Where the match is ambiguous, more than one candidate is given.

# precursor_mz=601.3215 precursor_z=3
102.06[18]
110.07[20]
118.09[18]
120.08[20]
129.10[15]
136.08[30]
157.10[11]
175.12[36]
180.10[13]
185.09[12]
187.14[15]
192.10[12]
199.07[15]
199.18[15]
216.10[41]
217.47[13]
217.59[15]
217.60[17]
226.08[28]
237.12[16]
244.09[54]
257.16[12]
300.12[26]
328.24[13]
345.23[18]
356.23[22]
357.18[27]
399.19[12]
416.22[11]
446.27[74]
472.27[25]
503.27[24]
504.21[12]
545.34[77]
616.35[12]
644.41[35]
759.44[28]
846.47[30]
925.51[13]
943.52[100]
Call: NELM[Oxidation]K[GG]LPSDVVTAVR
Reliability: 0.99
Close rivals: none in contention
Elemental formula: C76H132N22O26S
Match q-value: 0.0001
Source protein: Ornithine aminotransferase, mitochondrial (OAT, P04181)
Taxon: Homo sapiens
Marked peaks: 175.12 = y1+, 345.23 = y3+, 446.27 = y4+, 545.34 = y5+, 644.41 = y6+, 759.44 = y7+, 846.47 = y8+, 943.52 = y9+, 472.27 = y9++, 244.09 = b2+, 357.18 = b3+, 504.21 = b4+, 257.16 = y2-NH3+, 925.51 = y9-H2O+, 226.08 = b2-H2O+, 216.10 = a2+, 157.10 = internal-PS-CO, 185.09 = internal-PS, 300.12 = internal-PSD, 328.24 = internal-K[GG]L-CO, 356.23 = internal-K[GG]L, 399.19 = internal-PSDV, 503.27 = internal-LM[Oxidation]K[GG], 616.35 = internal-LM[Oxidation]K[GG]L, 102.06 = imm. E

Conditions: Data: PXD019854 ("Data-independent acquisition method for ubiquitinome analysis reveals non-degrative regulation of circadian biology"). organism=Homo sapiens. Conditions of this sample: strain: U2OS; material: cells; treatment: MG132 (proteasome inhibitor); dose: 10 µM; time: 4 h; medium: DMEM with 10% fetal bovine serum; extract: diGly (K-ε-GG) antibody enrichment; fraction: pool P2. Cleaved with trypsin. Precursors were fragmented using HCD; instrument: Q Exactive.